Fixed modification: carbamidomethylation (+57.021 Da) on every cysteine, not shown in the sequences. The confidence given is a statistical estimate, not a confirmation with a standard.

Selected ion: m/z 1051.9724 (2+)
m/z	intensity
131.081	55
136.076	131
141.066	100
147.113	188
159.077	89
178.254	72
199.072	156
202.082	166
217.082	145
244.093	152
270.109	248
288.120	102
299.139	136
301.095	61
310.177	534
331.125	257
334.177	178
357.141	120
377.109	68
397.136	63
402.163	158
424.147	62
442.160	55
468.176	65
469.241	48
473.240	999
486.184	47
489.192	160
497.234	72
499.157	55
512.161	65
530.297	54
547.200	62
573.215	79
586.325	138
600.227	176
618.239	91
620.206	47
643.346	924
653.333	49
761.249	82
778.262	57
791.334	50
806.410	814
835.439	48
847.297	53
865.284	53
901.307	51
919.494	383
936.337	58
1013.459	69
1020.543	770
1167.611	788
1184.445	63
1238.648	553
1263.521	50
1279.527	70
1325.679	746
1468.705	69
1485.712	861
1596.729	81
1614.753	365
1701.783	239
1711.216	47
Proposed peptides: {"ASENSECSAFTLYGIYYK": "99%"}
Modified residues: only the fixed ones
Formula: C94H135N21O32S
Calculated monoisotopic mass: 2101.9303 Da
Mass error: -0.0 ppm
Explained intensity: 87%
Cleavages seen: 16 of 17
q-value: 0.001
Precursor neutral mass: 2101.930 Da
Residues the ladder does not order: A1-S2
Identified fragments: a2 (131.081); immonium Y (136.076); b2-18 (141.066); y1 (147.113); b2 (159.077); SE-18 internal (199.072); NS internal (202.082); SE internal (217.082); EN internal (244.093); b3-18 (270.109); b3 (288.120); y2 (310.177); SEN internal (331.125); LYG internal (334.177); b4 (402.163); y3 (473.240); b5 (489.192); y4 (586.325); b6-18 (600.227); b6 (618.239); y5 (643.346); b7-17 (761.249); b7 (778.262); y6 (806.410); b8-18 (847.297); y7 (919.494); b9 (936.337); y8 (1020.543); y9 (1167.611); b11 (1184.445); y10 (1238.648); b12-18 (1279.527); y11 (1325.679); y12 (1485.712); y13-18 (1596.729); y13 (1614.753); y14 (1701.783)

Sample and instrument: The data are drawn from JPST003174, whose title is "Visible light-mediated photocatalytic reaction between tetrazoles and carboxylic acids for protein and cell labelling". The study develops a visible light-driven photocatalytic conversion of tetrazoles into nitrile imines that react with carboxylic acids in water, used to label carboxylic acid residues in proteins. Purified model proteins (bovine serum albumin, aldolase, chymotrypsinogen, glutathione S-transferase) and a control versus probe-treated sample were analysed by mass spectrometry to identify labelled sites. The peptides result from digestion with trypsin. Fragmentation technique: HCD.